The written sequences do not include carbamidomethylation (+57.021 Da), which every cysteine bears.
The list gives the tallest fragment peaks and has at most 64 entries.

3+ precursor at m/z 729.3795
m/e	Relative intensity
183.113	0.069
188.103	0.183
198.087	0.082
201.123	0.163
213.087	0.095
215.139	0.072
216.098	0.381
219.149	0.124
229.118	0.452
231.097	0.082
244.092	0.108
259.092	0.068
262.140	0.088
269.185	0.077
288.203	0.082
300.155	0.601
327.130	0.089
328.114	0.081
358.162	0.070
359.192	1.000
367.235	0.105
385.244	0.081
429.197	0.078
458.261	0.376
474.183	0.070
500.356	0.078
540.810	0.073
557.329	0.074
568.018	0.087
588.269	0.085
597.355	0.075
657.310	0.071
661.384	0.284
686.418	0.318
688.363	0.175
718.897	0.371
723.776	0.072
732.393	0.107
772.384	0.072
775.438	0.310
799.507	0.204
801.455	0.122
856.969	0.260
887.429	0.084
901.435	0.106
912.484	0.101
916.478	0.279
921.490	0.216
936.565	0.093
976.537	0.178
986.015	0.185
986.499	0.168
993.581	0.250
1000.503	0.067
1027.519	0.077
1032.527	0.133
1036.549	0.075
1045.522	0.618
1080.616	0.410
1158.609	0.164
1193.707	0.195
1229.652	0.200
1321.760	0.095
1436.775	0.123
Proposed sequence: NTEEYIDGALSGHLGEVLIR (high, 99%)
PTMs: none; Formula: C95H152N26O33; Monoisotopic mass: 2185.1015 Da; Intensity explained: 55%; Bond coverage: 14 of 19; Precursor neutral mass: 2185.117 Da; Residues whose order the peaks leave open: N1-T2, G8-A9, G15-E16, V17-L18, I19-R20
Annotated peaks:
183.11	internal LS-H2O
188.10	a2
198.09	b2-H2O
201.12	internal LS
213.09	internal TE-H2O
216.10	b2
229.12	internal ID
231.10	internal TE
244.09	internal DGA
259.09	internal EE
288.20	y2
300.16	internal LGE
327.13	b3-H2O
328.11	b3-NH3
474.18	b4
500.36	y4
540.81	y10^2
597.36	y11^2
661.38	y13^2
686.42	y6
718.90	y14^2
775.44	y15^2
799.51	y7
856.97	y16^2
912.48	y17-H2O^2
921.49	y17^2
936.57	y8
986.02	y18^2
993.58	y9
1080.62	y10
1193.71	y11
1321.76	y13
1436.78	y14

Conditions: The sample derives from Homo sapiens. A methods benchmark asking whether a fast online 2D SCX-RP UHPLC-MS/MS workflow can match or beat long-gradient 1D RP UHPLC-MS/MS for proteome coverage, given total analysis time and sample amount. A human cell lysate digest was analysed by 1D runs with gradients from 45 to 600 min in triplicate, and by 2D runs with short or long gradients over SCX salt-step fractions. Conditions of this sample: material: cell lysate tryptic digest; method: 1D RP UHPLC-MS/MS, 180 min gradient. Precursors were fragmented using HCD.